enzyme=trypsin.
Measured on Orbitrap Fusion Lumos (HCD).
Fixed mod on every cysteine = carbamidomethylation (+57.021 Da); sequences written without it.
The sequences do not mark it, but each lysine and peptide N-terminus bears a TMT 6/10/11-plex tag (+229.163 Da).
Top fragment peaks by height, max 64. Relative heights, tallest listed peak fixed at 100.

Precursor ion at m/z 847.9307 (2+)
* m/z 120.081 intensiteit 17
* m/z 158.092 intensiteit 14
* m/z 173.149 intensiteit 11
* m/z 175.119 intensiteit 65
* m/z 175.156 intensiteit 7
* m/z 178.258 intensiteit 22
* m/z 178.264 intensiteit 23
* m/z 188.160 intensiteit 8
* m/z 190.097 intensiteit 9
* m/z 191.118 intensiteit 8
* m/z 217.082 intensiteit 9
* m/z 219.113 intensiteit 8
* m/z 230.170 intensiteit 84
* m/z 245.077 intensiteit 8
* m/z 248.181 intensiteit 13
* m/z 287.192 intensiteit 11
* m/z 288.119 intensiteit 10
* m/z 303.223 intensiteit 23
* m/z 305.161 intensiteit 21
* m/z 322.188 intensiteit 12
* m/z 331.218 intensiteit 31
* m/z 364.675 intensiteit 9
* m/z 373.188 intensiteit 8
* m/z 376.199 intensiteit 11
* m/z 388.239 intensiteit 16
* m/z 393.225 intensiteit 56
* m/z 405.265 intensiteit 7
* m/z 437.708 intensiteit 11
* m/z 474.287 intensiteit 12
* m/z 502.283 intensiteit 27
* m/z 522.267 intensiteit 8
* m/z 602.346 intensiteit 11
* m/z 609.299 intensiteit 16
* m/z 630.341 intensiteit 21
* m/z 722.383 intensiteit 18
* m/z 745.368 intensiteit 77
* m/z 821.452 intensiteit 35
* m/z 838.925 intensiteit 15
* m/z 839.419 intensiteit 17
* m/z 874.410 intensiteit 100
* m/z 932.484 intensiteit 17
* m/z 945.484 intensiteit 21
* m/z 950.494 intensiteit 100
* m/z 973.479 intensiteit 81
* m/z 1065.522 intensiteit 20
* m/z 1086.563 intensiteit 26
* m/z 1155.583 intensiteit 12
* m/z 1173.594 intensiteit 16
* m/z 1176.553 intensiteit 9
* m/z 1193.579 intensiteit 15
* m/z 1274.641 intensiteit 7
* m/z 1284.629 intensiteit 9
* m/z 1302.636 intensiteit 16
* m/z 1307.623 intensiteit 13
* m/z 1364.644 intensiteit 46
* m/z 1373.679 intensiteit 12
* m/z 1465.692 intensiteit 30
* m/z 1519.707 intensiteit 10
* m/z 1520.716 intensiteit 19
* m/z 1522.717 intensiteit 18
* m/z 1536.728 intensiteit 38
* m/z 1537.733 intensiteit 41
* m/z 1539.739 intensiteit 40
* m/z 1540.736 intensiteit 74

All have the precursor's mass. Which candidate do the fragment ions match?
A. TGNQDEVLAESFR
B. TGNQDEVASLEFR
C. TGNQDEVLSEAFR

C, i.e. TGNQDEVLSEAFR. Matches among the b and y ions: 20 for A, 18 for B and 23 for C.

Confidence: almost certain, 99%
Interpreted peaks: 874.41 -> b6+; 950.49 -> y8+; 230.17 -> tag ion; 973.48 -> b7+; 745.37 -> b5+; 175.12 -> y1+; 393.23 -> y3+; 1364.64 -> y12+; 821.45 -> y7+; 331.22 -> b1+; 502.28 -> b3+; 1086.56 -> b8+; 303.22 -> a1+; 945.48 -> a7+; 630.34 -> b4+; 305.16 -> y2-NH3+; 1065.52 -> y9+; 722.38 -> y6+; 120.08 -> imm. F; 839.42 -> p-NH3++; 932.48 -> y8-H2O+; 1173.59 -> b9+; 1302.64 -> b10+; 388.24 -> b2+; 609.30 -> y5+; 838.93 -> p-H2O++; 1193.58 -> y10+; 158.09 -> y1-NH3+; 1307.62 -> y11+; 1373.68 -> b11+; 474.29 -> a3+; 322.19 -> y2+; 1155.58 -> b9-H2O+; 376.20 -> y3-NH3+; 602.35 -> a4+; 288.12 -> SEA internal; 1176.55 -> y10-NH3+; 217.08 -> SE internal; 1284.63 -> b10-H2O+; 191.12 -> AF-CO internal; 522.27 -> y4+; 245.08 -> DE internal; 219.11 -> AF internal; 1274.64 -> a10+